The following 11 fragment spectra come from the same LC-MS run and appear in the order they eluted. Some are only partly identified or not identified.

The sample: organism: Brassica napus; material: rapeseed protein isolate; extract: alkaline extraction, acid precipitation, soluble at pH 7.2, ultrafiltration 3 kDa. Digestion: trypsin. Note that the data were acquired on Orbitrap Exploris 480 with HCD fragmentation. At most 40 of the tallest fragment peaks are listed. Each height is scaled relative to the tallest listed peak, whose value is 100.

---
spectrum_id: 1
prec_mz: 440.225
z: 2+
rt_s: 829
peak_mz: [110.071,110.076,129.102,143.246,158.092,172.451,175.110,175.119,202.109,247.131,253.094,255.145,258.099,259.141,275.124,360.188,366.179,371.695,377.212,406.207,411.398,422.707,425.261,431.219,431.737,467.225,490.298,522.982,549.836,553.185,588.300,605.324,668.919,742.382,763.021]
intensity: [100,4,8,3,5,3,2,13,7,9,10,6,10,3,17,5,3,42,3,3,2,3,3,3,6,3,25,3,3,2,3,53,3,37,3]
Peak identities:
110.071	Imm-H
605.324	y5
371.695	y6++
742.382	y6
490.298	y4
275.124	b2
175.119	y1
253.094	internal HD
247.131	a2
158.092	y1-NH3
360.188	y3-NH3
431.219	p-H2O++
366.179	internal HDI
377.212	y3
259.141	y2-NH3
588.300	y5-NH3
467.225	internal HDIT
Leading candidate: HHDITTR
Confidence: almost certain
Alternative assignments: none close
Molecular formula: C36H58N14O12
Termini: one end was not made by the enzyme

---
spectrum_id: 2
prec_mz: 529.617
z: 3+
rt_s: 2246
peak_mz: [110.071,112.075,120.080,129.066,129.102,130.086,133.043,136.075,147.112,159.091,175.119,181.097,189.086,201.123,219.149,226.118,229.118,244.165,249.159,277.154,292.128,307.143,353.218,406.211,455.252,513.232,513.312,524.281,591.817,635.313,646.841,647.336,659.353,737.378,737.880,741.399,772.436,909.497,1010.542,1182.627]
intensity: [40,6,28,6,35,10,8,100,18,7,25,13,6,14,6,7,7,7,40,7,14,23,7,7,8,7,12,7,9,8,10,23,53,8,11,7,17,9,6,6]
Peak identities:
136.075	Imm-Y
659.353	y5
249.159	a2
110.071	Imm-H
129.102	y1-H2O
307.143	y2
647.336	y11-NH3++
147.112	y1
772.436	y6
292.128	internal YQ
737.880	y12++ M+1
646.841	y11-H2O++
130.086	y1-NH3
591.817	y10++
909.497	y7
737.378	y12++
133.043	Imm-C(cam)
455.252	y7++
277.154	b2
406.211	y3
353.218	internal PK(fo)V
1182.627	y10
1010.542	y8
Leading candidate: IYQTATHLPK(fo)VC(cam)K
Confidence: highly likely
Alternative assignments: none close
Molecular formula: C71H115N19O20S
From protein: Napin-B (NAPB, P27740)

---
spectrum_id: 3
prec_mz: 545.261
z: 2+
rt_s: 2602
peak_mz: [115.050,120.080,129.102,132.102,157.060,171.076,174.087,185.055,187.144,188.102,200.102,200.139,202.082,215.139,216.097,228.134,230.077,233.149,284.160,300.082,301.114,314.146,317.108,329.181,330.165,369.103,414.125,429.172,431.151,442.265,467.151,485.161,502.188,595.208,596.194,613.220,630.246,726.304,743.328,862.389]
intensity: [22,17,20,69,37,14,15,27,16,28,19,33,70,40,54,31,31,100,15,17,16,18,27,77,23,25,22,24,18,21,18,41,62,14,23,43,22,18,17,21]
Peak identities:
233.149	y2
329.181	y3-H2O
202.082	b2
132.102	y1
502.188	b5
216.097	internal NT
613.220	b6-NH3
485.161	b5-NH3
215.139	y2-H2O
200.139	internal IN-CO
228.134	internal IN
230.077	internal ND
188.102	internal NT-CO
317.108	b3
185.055	b2-NH3
429.172	internal DNAQ
330.165	y3-NH3
630.246	b6
414.125	b4-NH3
442.265	y4-H2O
200.102	internal AQ
726.304	b7-NH3
431.151	b4
314.146	internal NAQ
743.328	b7
300.082	b3-NH3
301.114	internal DNA
174.087	a2
Leading candidate: SNDNAQINTL
Confidence: almost certain
Alternative assignments: none close
Molecular formula: C43H72N14O19
Termini: one end was not made by the enzyme

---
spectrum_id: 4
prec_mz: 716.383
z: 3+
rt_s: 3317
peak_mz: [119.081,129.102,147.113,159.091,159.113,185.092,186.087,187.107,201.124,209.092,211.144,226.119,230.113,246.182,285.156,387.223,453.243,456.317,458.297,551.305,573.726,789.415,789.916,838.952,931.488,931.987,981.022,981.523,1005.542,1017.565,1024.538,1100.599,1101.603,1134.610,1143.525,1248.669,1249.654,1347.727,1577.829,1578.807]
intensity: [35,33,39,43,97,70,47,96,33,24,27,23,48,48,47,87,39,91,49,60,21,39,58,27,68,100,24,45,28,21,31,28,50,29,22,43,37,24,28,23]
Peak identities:
931.987	y16++ M+1
159.113	a2
187.107	b2
456.317	y4
931.488	y16++
789.916	y13++ M+1
246.182	y2
186.087	internal GQ
285.156	internal VGQ
981.523	y17++ M+1
159.091	Imm-W
1248.669	y10
789.415	y13++
147.113	y1
453.243	b5-H2O
129.102	y1-H2O
201.124	internal VT
1024.538	y18++
1005.542	y8
1577.829	y13
211.144	internal PI
838.952	y14++
1347.727	y11
981.022	y17++
Leading candidate: VSVGQVTEVDKDTFWPIVK
Confidence: almost certain
Alternative assignments: none close
Molecular formula: C99H155N23O30
Termini: one end was not made by the enzyme

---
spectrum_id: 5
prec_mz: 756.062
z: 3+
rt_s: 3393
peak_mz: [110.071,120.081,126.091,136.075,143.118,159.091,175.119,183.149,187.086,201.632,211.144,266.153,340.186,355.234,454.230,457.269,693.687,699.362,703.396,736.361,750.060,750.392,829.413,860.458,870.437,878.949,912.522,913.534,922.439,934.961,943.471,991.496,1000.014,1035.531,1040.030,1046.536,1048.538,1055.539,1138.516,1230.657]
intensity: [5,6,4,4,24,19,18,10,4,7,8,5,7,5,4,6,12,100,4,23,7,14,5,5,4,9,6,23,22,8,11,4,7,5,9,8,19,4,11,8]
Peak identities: no ion series assigned
Leading candidate: none found

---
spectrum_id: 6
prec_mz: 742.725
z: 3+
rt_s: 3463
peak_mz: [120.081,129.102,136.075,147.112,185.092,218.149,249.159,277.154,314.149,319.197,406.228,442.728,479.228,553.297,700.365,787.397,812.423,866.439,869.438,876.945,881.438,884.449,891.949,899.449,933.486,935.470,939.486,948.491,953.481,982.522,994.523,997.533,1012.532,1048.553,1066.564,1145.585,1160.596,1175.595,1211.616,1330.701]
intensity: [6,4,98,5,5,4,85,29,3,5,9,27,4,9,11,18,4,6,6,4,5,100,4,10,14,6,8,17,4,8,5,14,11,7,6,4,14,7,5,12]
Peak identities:
884.449	y8
136.075	Imm-Y
249.159	a2
277.154	b2
442.728	y8++
787.397	y7
997.533	y9
1160.596	y10
1330.701	y12
700.365	y6
553.297	y5
406.228	y4
1048.553	b8-H2O
935.470	b7-H2O
120.081	Imm-F
1066.564	b8
866.439	y8-H2O
319.197	y3
185.092	internal PS
1211.616	b9-H2O
147.112	y1
129.102	y1-H2O
218.149	y2
953.481	b7
479.228	internal PSFF
Leading candidate: YIIESK(hex)GLYLPSFFSTAK
Confidence: highly likely
Alternative assignments: none close
Molecular formula: C106H160N20O32

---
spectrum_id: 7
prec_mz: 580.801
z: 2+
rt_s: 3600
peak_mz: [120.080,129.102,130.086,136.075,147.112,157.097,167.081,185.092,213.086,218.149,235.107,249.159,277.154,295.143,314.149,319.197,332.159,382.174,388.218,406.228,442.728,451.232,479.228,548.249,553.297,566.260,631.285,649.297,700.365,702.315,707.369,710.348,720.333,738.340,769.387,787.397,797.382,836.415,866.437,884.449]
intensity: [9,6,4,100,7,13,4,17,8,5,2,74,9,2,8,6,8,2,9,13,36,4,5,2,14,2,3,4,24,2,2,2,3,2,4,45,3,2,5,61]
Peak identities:
136.075	Imm-Y
249.159	a2
884.449	y8
787.397	y7
442.728	y8++
700.365	y6
185.092	internal PS
553.297	y5
157.097	internal PS-CO
406.228	y4
120.080	Imm-F
388.218	y4-H2O
277.154	b2
332.159	internal PSF
314.149	internal PSF-H2O
147.112	y1
129.102	y1-H2O
319.197	y3
218.149	y2
866.437	y8-H2O
479.228	internal PSFF
167.081	internal PS-H2O
769.387	y7-H2O
130.086	y1-NH3
235.107	internal SF
382.174	internal SFF
566.260	internal PSFFS
295.143	internal FF
Leading candidate: YLPSFFSTAK
Confidence: almost certain
Alternative assignments: none close
Molecular formula: C57H81N11O15
Termini: one end was not made by the enzyme

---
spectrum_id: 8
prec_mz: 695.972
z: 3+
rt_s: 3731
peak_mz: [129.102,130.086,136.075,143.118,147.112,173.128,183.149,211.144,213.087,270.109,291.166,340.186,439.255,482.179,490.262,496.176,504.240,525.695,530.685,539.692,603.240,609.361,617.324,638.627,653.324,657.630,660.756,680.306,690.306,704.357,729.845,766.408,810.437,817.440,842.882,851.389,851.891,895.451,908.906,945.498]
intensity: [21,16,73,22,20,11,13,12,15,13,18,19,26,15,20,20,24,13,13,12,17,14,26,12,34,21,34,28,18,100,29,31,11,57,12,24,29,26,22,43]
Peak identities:
136.075	Imm-Y
653.324	y6
766.408	y7
851.891	y15++ M+1
729.845	y13++
680.306	y12++
895.451	y8
851.389	y15++
908.906	y16++
129.102	y1-H2O
657.630	y18+++
147.112	y1
490.262	y5
291.166	y3
130.086	y1-NH3
270.109	b3
638.627	y17+++
842.882	y15-NH3++
Leading candidate: DGPDGWVPESIEIYAQGSK plus a calcium ion in place of two protons (+37.947 Da), site not determined
Confidence: highly likely
Alternative assignments: none close

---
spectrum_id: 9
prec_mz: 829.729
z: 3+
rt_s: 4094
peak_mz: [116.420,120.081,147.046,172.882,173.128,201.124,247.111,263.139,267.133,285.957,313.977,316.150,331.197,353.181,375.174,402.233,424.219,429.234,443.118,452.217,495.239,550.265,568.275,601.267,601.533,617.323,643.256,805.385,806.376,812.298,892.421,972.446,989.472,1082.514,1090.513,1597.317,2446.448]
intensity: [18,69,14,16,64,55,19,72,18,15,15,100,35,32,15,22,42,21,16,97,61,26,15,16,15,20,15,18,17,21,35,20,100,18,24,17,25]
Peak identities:
989.472	y10
316.150	b3
120.081	Imm-F
173.128	a2
495.239	y10++
201.124	b2
331.197	y3
892.421	y9
1090.513	y11
402.233	y4
429.234	b4
617.323	y6
972.446	y10-NH3
805.385	y8
Leading candidate: SLDLYDPFEGFLTPSGMTNAPSK
Confidence: highly likely
Alternative assignments: none close
Molecular formula: C112H167N25O37S
From protein: (rape) hypothetical protein (DARMORV10_A06P20970.1, A0A816SWR0)
Termini: one end was not made by the enzyme

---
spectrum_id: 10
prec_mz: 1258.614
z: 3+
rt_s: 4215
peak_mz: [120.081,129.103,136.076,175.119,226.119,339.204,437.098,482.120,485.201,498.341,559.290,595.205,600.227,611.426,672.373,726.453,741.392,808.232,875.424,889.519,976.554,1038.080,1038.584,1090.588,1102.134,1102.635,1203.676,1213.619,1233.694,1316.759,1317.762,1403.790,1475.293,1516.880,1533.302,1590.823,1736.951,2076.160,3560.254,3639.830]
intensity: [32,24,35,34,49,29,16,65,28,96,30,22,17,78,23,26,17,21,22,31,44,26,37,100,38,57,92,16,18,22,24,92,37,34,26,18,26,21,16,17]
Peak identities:
1090.588	y9
498.341	y4
1403.790	y12
1203.676	y10
611.426	y5
482.120	b4
1102.635	y19++ M+1
226.119	internal PQ
976.554	y8
1102.134	y19++
1038.584	y18++ M+1
1475.293	y26++
136.076	Imm-Y
1516.880	y13
175.119	y1
889.519	y7
559.290	internal PQLGY
339.204	internal PQL
485.201	internal PSNAD
1736.951	y15
726.453	y6
1038.080	y18++
1317.762	y11 M+1
672.373	internal PQLGYI
595.205	b5
1316.759	y11
808.232	b7-NH3
Leading candidate: C(triox)TDNLDDPSNADVYKPQLGYISILNSYDLPILR
Confidence: highly likely
Alternative assignments: none close
Molecular formula: C165H257N41O58S

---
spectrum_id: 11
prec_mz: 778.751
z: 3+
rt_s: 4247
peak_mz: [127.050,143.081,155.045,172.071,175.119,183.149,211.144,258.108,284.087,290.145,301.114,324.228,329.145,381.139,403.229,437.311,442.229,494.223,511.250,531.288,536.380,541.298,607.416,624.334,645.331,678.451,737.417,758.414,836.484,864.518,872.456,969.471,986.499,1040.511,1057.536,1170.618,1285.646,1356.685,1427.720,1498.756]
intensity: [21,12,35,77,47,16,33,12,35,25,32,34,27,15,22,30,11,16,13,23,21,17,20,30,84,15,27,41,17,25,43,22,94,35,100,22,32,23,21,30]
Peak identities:
1057.536	y9
986.499	y8
645.331	y5
172.071	b2
175.119	y1
872.456	y7
758.414	y6
155.045	b2-NH3
284.087	b3-NH3
1040.511	y9-NH3
324.228	internal PLI
211.144	internal PL
1285.646	y11
301.114	b3
437.311	internal PLIL
624.334	b6
1498.756	y14
329.145	internal AAAD
737.417	b7
290.145	y2
531.288	y4
1356.685	y12
1170.618	y10
969.471	y8-NH3
403.229	y3
536.380	internal PLILV
1427.720	y13
607.416	internal PLILVA
836.484	b8
183.149	internal PL-CO
494.223	b5-NH3
381.139	b4-NH3
511.250	b5
258.108	internal AAD
143.081	internal AA
Leading candidate: GNEPLILVAAADIANNLNQLDR
Confidence: almost certain
Alternative assignments: none close
Molecular formula: C100H168N30O34
Termini: one end was not made by the enzyme